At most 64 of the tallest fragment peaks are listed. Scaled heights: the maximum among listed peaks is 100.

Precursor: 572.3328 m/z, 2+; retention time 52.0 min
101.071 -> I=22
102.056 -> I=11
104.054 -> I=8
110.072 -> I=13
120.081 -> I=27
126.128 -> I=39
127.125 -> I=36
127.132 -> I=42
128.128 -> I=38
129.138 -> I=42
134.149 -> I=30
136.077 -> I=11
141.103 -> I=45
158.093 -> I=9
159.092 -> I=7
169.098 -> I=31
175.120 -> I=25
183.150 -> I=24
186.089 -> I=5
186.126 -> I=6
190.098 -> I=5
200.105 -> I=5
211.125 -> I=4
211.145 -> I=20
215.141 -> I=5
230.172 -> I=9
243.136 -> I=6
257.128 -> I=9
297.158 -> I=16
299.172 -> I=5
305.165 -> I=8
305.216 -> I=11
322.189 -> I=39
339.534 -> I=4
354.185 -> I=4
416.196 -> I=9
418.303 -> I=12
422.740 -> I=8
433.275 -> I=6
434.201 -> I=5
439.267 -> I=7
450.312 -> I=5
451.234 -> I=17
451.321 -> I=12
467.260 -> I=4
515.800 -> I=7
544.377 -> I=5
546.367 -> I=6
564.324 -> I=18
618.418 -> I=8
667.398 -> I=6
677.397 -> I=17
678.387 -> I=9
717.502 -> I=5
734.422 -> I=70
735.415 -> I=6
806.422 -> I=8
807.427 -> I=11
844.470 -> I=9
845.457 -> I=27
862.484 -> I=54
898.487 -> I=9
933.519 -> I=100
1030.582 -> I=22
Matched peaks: imm Q 101.071, imm E 102.056, imm F 120.081, PA-CO internal 141.103, y1-NH3 158.093, PA internal 169.098, y1 175.120, a2 183.150, QG internal 186.089, AQ internal 200.105, b2 211.145, IE-CO internal 215.141, IE internal 243.136, AQG internal 257.128, PAQ internal 297.158, QGL internal 299.172, y2-NH3 305.165, y2 322.189, y7-H2O++ 422.740, y3-NH3 434.201, a5 439.267, y3 451.234, b5 467.260, y4 564.324, y5 677.397, y6 734.422, y7-H2O 844.470, y7-NH3 845.457, y7 862.484, y8 933.519, y9 1030.582
Potential peptides: {"LPAQGLIEFR": "99%"}
Molecular formula: C53H86N14O14 | Monoisotopic mass: 1142.6448 Da | Error: +5.5 ppm | Observed mass: 1142.651 Da | Order taken from the database: none

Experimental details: Taxonomy: Mus musculus. The sample: material: medial prefrontal cortex. Proteolysis: trypsin. The peptides were measured on Orbitrap Fusion Lumos.